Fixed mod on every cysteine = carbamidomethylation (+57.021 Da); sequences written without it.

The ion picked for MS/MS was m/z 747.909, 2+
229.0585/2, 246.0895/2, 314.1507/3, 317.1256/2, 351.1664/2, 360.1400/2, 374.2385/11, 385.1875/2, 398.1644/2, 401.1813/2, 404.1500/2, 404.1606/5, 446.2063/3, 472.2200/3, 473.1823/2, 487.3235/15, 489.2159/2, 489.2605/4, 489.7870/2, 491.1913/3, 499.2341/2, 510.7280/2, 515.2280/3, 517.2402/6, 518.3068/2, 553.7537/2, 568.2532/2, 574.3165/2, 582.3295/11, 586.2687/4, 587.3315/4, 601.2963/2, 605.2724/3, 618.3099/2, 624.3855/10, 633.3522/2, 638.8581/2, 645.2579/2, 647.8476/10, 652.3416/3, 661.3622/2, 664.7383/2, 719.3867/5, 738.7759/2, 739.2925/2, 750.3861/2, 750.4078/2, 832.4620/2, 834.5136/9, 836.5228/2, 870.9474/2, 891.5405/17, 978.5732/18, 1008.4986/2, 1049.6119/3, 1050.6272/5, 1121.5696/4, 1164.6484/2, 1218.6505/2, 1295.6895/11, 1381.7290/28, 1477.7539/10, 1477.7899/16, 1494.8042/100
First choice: ISMNASGPLHLNIK [0.99]
PTMs: none | Molecular formula: C65H111N19O19S | Bond coverage: 11 of 13 | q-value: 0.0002 | Organism: Caulobacter vibrioides | Observed mass: 1493.803 Da | Residues the ladder does not order: P8-L9, I13-K14
Labelled peaks:
246.0895 internal-MN
314.1507 b3-H2O+
317.1256 internal-MNA
374.2385 y3+
404.1606 internal-SMNA
446.2063 b4+
487.3235 y4+
489.7870 y9++
499.2341 b5-H2O+
517.2402 b5+
582.3295 y11++
586.2687 b6-H2O+
618.3099 b12++
624.3855 y5+
647.8476 y12++
834.5136 y7+
891.5405 y8+
978.5732 y9+
1008.4986 b10+
1049.6119 y10+
1121.5696 b11+
1381.7290 y13+
1494.8042 precursor+

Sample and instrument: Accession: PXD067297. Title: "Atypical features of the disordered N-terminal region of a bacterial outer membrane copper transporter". The analysed material came from Caulobacter vibrioides NA1000. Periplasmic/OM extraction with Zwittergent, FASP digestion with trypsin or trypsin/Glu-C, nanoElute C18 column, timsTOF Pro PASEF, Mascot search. Protein cleavage by trypsin. MS used: timsTOF Pro.